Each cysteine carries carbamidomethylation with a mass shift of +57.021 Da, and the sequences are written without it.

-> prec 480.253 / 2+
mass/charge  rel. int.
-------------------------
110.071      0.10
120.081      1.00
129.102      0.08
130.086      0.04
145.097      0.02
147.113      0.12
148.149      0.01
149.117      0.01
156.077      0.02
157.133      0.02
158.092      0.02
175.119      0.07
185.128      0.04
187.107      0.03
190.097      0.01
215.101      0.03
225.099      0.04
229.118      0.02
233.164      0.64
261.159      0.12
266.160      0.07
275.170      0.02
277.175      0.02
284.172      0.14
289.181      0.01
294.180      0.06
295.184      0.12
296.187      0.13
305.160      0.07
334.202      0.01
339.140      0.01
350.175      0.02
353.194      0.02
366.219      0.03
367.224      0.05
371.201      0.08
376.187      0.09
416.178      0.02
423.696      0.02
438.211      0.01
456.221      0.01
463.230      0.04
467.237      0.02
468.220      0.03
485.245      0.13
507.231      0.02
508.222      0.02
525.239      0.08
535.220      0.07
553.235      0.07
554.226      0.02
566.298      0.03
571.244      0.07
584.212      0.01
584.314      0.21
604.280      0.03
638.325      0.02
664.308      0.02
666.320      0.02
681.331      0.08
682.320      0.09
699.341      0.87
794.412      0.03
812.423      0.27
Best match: FLDVNSHK (confidence 0.99)
Modified residues: none; Bond coverage: 7 of 7; Precursor neutral mass: 958.491 Da; Order not shown by the fragments: none
Peak assignments: 120.08 is imm F; 699.34 is y6; 233.16 is a2; 812.42 is y7; 584.31 is y5; 284.17 is y2; 485.25 is y4; 261.16 is b2; 147.11 is y1; 110.07 is imm H; 682.32 is y6-NH3; 376.19 is b3; 371.20 is y3; 681.33 is y6-H2O; 129.10 is y1-H2O; 266.16 is y2-H2O; 130.09 is y1-NH3; 225.10 is int(SH); 794.41 is y7-H2O; 215.10 is int(DV); 566.30 is y5-H2O; 468.22 is y4-NH3; 187.11 is int(DV-CO); 229.12 is int(LD); 416.18 is int(DVNS); 467.24 is y4-H2O; 350.18 is y6^2+; 353.19 is y3-H2O; 339.14 is int(NSH); 438.21 is int(VNSH)

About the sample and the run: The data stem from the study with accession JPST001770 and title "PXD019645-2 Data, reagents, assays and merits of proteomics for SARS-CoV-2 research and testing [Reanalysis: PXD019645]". Proteolytic enzyme: trypsin. Recorded on Orbitrap Fusion Lumos.